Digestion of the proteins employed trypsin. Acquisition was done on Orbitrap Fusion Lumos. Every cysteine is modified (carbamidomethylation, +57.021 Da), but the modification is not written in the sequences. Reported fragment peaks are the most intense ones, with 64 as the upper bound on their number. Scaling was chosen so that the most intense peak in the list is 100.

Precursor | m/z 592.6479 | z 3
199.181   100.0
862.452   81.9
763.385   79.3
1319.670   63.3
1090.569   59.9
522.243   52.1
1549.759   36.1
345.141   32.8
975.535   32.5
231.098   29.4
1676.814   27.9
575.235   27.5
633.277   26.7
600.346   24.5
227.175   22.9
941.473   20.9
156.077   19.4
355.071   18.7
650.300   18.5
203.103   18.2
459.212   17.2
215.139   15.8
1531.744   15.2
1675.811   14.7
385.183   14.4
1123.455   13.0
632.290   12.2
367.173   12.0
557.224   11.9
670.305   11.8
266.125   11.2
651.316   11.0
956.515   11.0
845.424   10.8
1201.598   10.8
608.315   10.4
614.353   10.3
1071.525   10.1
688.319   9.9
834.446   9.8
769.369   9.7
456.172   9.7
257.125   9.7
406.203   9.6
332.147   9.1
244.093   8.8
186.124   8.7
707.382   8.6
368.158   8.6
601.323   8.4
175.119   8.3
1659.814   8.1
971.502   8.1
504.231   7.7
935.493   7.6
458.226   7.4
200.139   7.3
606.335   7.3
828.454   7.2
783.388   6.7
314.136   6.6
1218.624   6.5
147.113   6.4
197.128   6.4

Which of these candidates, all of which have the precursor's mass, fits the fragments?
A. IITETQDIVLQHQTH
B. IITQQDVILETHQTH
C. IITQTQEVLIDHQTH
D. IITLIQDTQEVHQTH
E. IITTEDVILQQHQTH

A (IITETQDIVLQHQTH).

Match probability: 99%
Ion assignments: y1 = 156.077 | y2 = 257.125 | y3 = 385.183 | y4 = 522.243 | y5 = 650.300 | y6 = 763.385 | y7 = 862.452 | y8 = 975.535 | y9 = 1090.569 | y10 = 1218.624 | y11 = 1319.670 | y13 = 1549.759 | b2 = 227.175 | y3-H2O = 367.173 | y3-NH3 = 368.158 | y4-H2O = 504.231 | y5-H2O = 632.290 | y5-NH3 = 633.277 | y7-NH3 = 845.424 | y10-NH3 = 1201.598 | y13-H2O = 1531.744 | b7-H2O = 783.388 | a2 = 199.181 | int(IT-H2O) = 197.128 | int(TE-CO) = 203.103 | int(IT) = 215.139 | int(TE) = 231.098 | int(QD) = 244.093 | int(QH) = 266.125 | int(TET-H2O) = 314.136 | int(TET) = 332.147 | int(TQD) = 345.141 | int(TQDI) = 458.226